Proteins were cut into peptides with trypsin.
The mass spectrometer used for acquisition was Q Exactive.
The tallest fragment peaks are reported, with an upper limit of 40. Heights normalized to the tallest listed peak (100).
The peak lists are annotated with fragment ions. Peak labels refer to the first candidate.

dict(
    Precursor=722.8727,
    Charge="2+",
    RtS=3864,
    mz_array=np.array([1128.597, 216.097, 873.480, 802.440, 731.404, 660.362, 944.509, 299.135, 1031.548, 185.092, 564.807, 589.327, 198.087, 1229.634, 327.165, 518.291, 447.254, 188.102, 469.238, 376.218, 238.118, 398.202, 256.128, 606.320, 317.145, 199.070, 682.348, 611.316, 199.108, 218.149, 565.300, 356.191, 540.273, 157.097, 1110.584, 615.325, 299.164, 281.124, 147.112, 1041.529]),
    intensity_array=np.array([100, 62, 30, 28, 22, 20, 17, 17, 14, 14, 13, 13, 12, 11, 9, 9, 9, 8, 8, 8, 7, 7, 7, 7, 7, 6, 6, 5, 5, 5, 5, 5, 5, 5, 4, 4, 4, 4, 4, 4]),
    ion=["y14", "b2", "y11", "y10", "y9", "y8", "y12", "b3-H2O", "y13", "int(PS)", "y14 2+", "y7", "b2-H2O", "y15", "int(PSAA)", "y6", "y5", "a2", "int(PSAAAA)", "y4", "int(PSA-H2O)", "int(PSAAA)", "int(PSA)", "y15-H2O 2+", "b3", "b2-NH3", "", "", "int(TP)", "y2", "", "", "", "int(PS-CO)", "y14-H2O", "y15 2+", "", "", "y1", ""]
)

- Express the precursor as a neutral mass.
  It comes to 1443.731 Da, via (m/z − 1.00728) × 2.

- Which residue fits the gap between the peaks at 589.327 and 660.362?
  Spacing 71.035 -> alanine (A), residue mass 71.037.

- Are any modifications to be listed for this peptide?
  No.

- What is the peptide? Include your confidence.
  #1 NTTPSAAAAAAAAGTAK 99%

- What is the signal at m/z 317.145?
  The signal at m/z 317.145 corresponds to b3, namely the first 3 residues (NTT), charge 1+.

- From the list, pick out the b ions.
  b2 and b3.

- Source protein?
  AMP-dependent synthetase/ligase domain-containing protein (C3747_41g67, A0A2V2X0Y5, Trypanosoma cruzi), residues 20 to 36.